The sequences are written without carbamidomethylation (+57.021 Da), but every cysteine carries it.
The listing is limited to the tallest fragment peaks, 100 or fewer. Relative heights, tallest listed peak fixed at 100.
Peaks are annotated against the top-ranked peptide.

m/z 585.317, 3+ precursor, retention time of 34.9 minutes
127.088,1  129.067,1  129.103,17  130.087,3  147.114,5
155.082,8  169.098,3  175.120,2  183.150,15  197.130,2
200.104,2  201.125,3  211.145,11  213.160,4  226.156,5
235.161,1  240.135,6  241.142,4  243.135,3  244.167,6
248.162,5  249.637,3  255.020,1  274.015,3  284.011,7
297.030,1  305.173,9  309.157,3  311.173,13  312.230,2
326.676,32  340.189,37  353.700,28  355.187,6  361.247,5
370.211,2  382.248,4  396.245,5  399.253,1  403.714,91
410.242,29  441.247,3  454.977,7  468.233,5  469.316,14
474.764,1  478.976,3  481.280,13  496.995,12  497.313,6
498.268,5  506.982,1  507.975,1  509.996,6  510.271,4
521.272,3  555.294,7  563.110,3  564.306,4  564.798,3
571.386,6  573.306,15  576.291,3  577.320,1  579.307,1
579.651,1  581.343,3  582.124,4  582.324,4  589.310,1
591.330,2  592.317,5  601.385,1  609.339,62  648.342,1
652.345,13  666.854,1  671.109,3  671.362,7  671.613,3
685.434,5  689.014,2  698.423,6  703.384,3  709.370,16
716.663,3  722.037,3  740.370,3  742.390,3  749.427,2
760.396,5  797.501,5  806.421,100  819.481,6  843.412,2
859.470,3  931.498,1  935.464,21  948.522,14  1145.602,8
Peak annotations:
175.12,y1 +R
498.27,y4 +PPE
249.64,y4++
555.29,y5 +G
652.35,y6 +P
326.68,y6++
709.37,y7 +G
355.19,y7++
806.42,y8 +P
403.71,y8++
935.46,y9 +E
468.23,y9++
1145.60,y11 +PL
573.31,y11++
169.10,b2 +PA
240.14,b3 +A
311.17,b4 +A
410.24,b5 +V
481.28,b6 +A
609.34,b7 +Q
819.48,b9 +PL
948.52,b10 +E
591.33,b7-H2O
592.32,b7-NH3
931.50,b10-NH3
382.25,a5
581.34,a7
579.31,precursor-H2O+++
127.09,int PG-CO
155.08,int PG
183.15,int PL-CO
200.10,int AQ
211.15,int PL
243.14,int LE
309.16,int PGPG
340.19,int PLE
370.21,int AVAQ
Putative IDs:
#1 PAAAVAQPLEPGPGPPER (prob. 0.99)
Chemical formula: C78H124N22O24
Calculated monoisotopic mass: 1752.9159 Da
Backbone bonds with an ion: 13 of 17
Source protein: BTB/POZ domain-containing protein KCTD2 (KCTD2, Q14681)
Precursor neutral mass: 1752.929 Da
Residues the ladder does not order: P1-A2, P8-L9, P15-E17

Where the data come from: Organism of origin: Homo sapiens. Enzyme used for proteolysis: trypsin. Fragmentation type: HCD.